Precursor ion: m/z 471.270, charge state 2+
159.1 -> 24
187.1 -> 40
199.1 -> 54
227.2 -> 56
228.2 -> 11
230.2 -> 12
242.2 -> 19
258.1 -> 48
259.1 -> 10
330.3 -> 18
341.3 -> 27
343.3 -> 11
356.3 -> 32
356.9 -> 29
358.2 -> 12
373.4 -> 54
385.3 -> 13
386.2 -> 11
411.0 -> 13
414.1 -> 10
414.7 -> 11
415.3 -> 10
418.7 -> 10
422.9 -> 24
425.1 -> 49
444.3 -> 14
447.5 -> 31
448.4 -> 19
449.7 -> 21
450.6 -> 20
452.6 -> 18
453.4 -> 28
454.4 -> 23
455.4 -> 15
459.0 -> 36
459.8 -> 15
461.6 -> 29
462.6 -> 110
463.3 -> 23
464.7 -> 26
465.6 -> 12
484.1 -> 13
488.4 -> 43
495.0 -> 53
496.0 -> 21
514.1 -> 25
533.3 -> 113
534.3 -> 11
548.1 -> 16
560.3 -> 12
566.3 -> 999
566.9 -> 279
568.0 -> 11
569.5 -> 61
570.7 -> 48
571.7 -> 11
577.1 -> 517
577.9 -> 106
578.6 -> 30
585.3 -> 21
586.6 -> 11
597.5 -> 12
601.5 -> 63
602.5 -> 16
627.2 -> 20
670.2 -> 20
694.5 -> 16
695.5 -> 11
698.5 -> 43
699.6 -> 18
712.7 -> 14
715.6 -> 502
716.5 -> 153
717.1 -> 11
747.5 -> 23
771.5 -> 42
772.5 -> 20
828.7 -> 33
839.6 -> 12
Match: LLNLDPEK
Confidence in the match: highly likely
Modifications: none
Elemental formula: C42H72N10O14
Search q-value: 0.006
Stretches of unproven order: P6-K8
What each peak is: y6 715.6; y6 13C 716.5; parent-H2O²⁺ 462.6; y5 601.5; b5 569.5; y3 373.4; y6-NH3 698.5; y4 488.4; y7 828.7; y3-NH3 356.3; b3 341.3; b4 454.4; y6-NH3 13C 699.6; y5 13C 602.5

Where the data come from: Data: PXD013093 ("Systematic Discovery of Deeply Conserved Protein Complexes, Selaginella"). Species of origin: Selaginella moellendorffii. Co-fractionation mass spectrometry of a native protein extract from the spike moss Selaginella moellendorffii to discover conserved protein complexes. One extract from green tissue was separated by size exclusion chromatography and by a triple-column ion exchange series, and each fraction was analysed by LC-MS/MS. Sample conditions: run type: fraction series; material: green tissue; extract: native protein extract, size exclusion chromatography; fraction: SEC fraction 04. Proteins were digested with trypsin. Tandem mass spectra were obtained on Orbitrap Fusion Lumos. Low-resolution MS/MS; allow 0.5 m/z on fragment masses.